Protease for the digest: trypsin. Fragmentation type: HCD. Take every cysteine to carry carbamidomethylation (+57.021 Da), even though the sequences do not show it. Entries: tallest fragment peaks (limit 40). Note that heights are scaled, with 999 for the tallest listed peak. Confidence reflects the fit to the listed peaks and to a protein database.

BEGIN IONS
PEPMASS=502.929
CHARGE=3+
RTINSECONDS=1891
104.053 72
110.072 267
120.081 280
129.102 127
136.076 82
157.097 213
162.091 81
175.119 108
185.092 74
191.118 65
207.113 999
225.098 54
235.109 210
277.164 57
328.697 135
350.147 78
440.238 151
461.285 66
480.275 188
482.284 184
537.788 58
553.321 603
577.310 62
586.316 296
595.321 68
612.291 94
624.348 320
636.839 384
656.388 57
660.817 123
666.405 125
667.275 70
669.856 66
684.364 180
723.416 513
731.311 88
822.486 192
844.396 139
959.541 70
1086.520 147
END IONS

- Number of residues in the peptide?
  Length: 13 residues.

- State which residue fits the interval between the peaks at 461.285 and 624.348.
  The separation is 163.063, consistent with tyrosine (Y) at residue mass 163.063.

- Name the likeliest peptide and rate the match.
  1. SFTPDHVVYARSK (99%)

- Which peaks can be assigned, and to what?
  110.072 immonium H, 120.081 immonium F, 129.102 y1-18, 136.076 immonium Y, 207.113 a2, 235.109 b2, 350.147 internal-PDH, 461.285 y4, 480.275 y8(2+), 537.788 y9(2+), 577.310 y10-18(2+), 586.316 y10(2+), 624.348 y5, 636.839 y11(2+), 723.416 y6, 822.486 y7, 959.541 y8

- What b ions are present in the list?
  b2.

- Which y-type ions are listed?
  y4, y5, y6, y7, y8, y9, y10 and y11.

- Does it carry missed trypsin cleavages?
  1 missed: after R11.